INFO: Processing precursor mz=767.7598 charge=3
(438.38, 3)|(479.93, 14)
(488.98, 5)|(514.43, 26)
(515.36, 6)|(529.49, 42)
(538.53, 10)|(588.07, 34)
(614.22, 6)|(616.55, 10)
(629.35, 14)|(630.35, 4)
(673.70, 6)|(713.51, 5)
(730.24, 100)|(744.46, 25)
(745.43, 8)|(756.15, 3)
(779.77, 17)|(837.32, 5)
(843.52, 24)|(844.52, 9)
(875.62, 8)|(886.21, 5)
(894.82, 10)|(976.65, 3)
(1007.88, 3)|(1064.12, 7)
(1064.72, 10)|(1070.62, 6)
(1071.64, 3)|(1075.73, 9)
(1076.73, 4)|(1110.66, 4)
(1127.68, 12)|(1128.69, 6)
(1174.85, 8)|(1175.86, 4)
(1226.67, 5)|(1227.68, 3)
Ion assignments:
ion	m/z
y4	514.43
y5	629.35
y6	744.46
y7	843.52
y9	1070.62
y10	1127.68
y11	1226.67
b6	875.62
b7	976.65
b8	1075.73
b8^2+	538.53
b9	1174.85
b9^2+	588.07
b10^2+	616.55
b11^2+	673.70
b12^2+	730.24
b13^2+	779.77
b14^2+	837.32
b15^2+	894.82
b18^2+	1064.12
y10-NH3	1110.66
y4 iso1	515.36
y5 iso1	630.35
y6 iso1	745.43
y7 iso1	844.52
y9 iso1	1071.64
b8 iso1	1076.73
y10 iso1	1128.69
b9 iso1	1175.86
y11 iso1	1227.68
Proposed sequence: (tmtpro)-AGETVITVVGNLVDDPELR (0.99)
Mods: a TMTpro tag on the N-terminus
Elemental formula: C94[13C]7H170N24[15N]2O34
Calculated mass: 2300.2548 Da
Mass error: +1.2 ppm
Explained intensity: 80%
Bonds covered: 11 of 18
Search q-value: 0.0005
Measured neutral mass: 2300.258 Da

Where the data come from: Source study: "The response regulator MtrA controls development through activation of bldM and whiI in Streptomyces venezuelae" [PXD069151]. The biological source of the sample is Streptomyces venezuelae. The study asks how the response regulator MtrA controls development in Streptomyces venezuelae, whose deletion mutant is bald on R2YE but sporulates on MYM agar. Wild-type and mtrA deletion strains were grown on MYM or R2YE (without glucose) agar and compared by TMT-multiplexed proteomics. The sample: strain: NRRL B-65442; material: mycelium from agar colonies; time: 5 days; mixed channels: wild type and mtrA deletion, each on MYM agar and R2YE agar; genome: NZ_CP018074.1. Protease for the digest: trypsin. The measurements used Orbitrap Eclipse as the mass spectrometer and CID for fragmentation. Fragment tolerance: 0.5 m/z.